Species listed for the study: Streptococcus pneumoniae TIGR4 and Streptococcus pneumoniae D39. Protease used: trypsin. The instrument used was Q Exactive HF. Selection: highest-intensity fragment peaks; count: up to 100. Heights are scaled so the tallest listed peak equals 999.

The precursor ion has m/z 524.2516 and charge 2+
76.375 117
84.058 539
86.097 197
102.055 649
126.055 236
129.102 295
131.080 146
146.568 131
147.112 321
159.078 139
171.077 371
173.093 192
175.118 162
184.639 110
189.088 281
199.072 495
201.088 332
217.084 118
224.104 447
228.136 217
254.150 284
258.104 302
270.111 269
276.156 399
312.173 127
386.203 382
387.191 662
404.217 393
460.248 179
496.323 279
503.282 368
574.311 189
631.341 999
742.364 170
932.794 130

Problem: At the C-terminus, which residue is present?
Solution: The residue is lysine (K).

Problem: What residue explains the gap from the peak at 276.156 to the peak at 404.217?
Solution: Gap: 128.061 | Match: glutamine (Q) | Residue mass: 128.059

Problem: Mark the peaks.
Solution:
- 631.341: y6
- 387.191: y3-NH3
- 102.055: a1
- 199.072: b2-H2O
- 276.156: y2
- 404.217: y3
- 386.203: y3-H2O
- 503.282: y4
- 201.088: int(AE)
- 147.112: y1
- 129.102: y1-H2O
- 189.088: a2
- 270.111: b3-H2O
- 228.136: int(VQ)
- 173.093: int(AE-CO)
- 574.311: y5
- 742.364: y7-H2O
- 131.080: int(SA-CO)
- 159.078: int(SA)
- 217.084: b2

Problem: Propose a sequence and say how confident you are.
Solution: ESAEGAVQEK (0.99)